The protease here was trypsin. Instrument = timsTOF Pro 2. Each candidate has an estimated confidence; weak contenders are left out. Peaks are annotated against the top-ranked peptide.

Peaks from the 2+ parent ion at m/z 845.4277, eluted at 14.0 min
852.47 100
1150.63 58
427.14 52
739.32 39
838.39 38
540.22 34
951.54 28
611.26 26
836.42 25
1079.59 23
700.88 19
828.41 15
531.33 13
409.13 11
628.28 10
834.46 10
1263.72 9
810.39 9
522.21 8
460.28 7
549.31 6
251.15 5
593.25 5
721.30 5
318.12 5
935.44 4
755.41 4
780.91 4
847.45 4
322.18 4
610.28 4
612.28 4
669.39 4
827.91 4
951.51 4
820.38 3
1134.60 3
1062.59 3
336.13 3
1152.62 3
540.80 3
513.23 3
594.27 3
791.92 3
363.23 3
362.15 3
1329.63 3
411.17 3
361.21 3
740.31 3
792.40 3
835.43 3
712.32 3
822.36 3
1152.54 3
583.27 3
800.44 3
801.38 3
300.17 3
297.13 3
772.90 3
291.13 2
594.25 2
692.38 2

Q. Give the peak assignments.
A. 409.13: b3-18; 427.14: b3; 460.28: y4; 522.21: b4-18; 531.33: y5; 540.22: b4; 583.27: a5; 593.25: b5-18; 611.26: b5; 692.38: y13-17^2; 700.88: y13^2; 721.30: b6-18; 739.32: b6; 755.41: y7; 780.91: y14^2; 810.39: a7; 820.38: b7-18; 834.46: y8-18; 835.43: y8-17; 836.42: p-18^2; 838.39: b7; 852.47: y8; 935.44: b8; 951.54: y9; 1079.59: y10; 1150.63: y11; 1263.72: y12; 1329.63: b12

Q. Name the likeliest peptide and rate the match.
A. EC(cam)HLAQVPSHAVVSR (confidence 99%)

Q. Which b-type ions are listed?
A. b3, b4, b5, b6, b7, b8 and b12.

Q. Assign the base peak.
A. That's y8 at m/z 852.47, in other words the last 8 residues (PSHAVVSR), charge 1+.